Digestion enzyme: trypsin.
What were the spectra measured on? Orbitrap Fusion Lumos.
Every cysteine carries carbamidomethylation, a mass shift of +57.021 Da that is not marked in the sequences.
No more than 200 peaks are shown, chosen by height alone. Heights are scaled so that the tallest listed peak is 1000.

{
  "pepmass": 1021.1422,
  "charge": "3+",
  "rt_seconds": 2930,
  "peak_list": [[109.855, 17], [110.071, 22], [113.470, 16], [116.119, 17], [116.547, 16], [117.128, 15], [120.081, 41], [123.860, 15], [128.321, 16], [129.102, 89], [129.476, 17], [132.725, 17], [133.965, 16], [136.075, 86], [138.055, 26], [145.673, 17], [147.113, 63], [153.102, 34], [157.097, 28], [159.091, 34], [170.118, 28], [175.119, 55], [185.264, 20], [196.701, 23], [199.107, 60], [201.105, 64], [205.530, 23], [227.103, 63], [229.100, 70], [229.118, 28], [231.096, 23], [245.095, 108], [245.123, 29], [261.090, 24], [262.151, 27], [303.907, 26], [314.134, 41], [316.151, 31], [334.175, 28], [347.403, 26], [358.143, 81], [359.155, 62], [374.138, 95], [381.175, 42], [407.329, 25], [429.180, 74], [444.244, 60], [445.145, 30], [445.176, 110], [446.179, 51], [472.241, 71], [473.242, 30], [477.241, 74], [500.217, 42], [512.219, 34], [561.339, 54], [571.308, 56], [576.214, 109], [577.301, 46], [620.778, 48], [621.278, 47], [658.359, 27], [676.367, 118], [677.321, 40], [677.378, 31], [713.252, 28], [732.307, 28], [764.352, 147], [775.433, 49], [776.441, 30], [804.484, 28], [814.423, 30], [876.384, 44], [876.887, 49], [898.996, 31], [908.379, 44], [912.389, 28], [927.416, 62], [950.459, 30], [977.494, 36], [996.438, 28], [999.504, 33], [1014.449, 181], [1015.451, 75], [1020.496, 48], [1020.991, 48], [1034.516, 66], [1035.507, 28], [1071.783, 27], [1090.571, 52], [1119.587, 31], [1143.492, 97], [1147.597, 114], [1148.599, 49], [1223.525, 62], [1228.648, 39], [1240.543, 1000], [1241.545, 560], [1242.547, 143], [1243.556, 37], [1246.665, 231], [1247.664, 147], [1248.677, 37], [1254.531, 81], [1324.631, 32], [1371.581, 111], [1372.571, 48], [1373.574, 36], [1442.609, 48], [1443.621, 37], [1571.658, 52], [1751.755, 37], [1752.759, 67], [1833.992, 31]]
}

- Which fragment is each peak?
  - 175.12: y1 +R
- 262.15: y2 +S
- 477.24: y4 +NT
- 677.32: y6 +AE
- 764.35: y7 +S
- 927.42: y8 +Y
- 1014.45: y9 +S
- 1143.49: y10 +E
- 1240.54: y11 +P
- 620.78: y11++
- 1371.58: y12 +M
- 1442.61: y13 +A
- 1571.66: y14 +E
- 908.38: y16++ +PM(ox)
- 157.10: b2 +GV
- 359.16: b4 +SD
- 472.24: b5 +L
- 571.31: b6 +V
- 814.42: b8 +DK
- 977.49: b9 +Y
- 1034.52: b10 +G
- 1147.60: b11 +L
- 1246.67: b12 +V
- 245.12: y2-NH3
- 996.44: y9-H2O
- 1223.53: y11-NH3
- 1751.76: y16-CH4SO
- 876.38: y16-CH4SO++
- 1228.65: b12-H2O
- 129.10: a2
- 444.24: a5
- 199.11: internal PE-CO
- 201.11: internal MP-CO
- 227.10: internal PE
- 229.10: internal MP
- 229.12: internal DL
- 245.10: internal PM(ox)
- 314.13: internal PES
- 316.15: internal SDL
- 334.18: internal YGL
- 358.14: internal MPE
- 374.14: internal PM(ox)E
- 429.18: internal EAMP
- 445.18: internal PM(ox)EA
- 576.21: internal PM(ox)EAM
- 136.08: immonium Y
- 446.18: internal PM(ox)EA M+1
- 473.24: b5 M+1
- 621.28: y11++ M+1
- 876.89: y16-CH4SO++ M+1
- 1015.45: y9 M+1
- 1148.60: b11 M+1
- 1241.55: y11 M+1
- 1242.55: y11 M+2
- 1243.56: y11 M+3
- 1247.66: b12 M+1
- 1248.68: b12 M+2
- 1443.62: y13 M+1
- 1752.76: y16-CH4SO M+1

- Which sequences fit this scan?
  GVSDLVDKYGLVPM(ox)EAMPESYSAENTSR [0.95]

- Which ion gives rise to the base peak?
  m/z 1240.543, ion y11, the last 11 residues (PESYSAENTSR), charge 1+.

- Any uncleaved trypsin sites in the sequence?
  The enzyme failed to cut after K8, giving a count of 1.